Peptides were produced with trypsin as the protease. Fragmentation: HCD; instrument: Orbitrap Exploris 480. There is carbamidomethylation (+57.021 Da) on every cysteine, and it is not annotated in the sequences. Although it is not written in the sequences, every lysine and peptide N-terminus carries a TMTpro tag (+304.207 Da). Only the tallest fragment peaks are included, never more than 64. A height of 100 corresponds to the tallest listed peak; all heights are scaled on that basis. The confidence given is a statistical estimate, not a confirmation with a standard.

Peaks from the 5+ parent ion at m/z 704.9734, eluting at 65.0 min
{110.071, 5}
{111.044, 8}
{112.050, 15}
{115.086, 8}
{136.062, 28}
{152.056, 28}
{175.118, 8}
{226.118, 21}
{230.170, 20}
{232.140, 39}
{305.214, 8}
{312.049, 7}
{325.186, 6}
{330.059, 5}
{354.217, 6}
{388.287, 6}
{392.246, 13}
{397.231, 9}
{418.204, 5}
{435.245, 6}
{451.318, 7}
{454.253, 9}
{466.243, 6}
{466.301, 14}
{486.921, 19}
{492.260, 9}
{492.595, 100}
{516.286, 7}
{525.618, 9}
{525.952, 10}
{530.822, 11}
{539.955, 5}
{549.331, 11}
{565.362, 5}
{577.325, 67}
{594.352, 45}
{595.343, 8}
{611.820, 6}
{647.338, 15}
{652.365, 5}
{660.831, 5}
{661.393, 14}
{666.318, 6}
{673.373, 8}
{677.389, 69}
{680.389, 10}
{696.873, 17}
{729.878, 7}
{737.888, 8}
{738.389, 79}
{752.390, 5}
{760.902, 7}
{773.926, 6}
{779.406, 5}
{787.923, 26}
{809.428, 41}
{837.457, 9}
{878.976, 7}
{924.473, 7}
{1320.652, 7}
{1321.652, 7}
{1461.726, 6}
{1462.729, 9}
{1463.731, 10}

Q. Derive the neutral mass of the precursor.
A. 3519.831 Da, where the mass equals 5 times (m/z − 1.00728).

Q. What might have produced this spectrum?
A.
#1 KGHEENGDVVTEPQVAEKNEAN[+0.9840]GR [0.98]

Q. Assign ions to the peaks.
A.
110.071 immonium H
175.118 y1
226.118 internal PQ
232.140 y2
305.214 whole tag
325.186 internal PQV
354.217 b4+++
397.231 b5+++
418.204 y4
435.245 b6+++
454.253 b7+++
466.301 b3++
492.595 b8+++
525.618 b9+++
525.952 b9+++ isotope
530.822 b4++
539.955 y12+++
595.343 b5++
611.820 y8++
647.338 y9++
652.365 b6++
696.873 y10++
729.878 b8-NH3++
738.389 b8++
752.390 y11-NH3++
760.902 y11++
779.406 b9-NH3++
787.923 b9++
809.428 y12++
837.457 b10++
878.976 b11-H2O++
924.473 y14++

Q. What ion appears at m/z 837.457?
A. m/z 837.457 = b10++; the first 10 residues (KGHEENGDVV), charge 2+.

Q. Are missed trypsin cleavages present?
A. missed=2; after K1 and K18.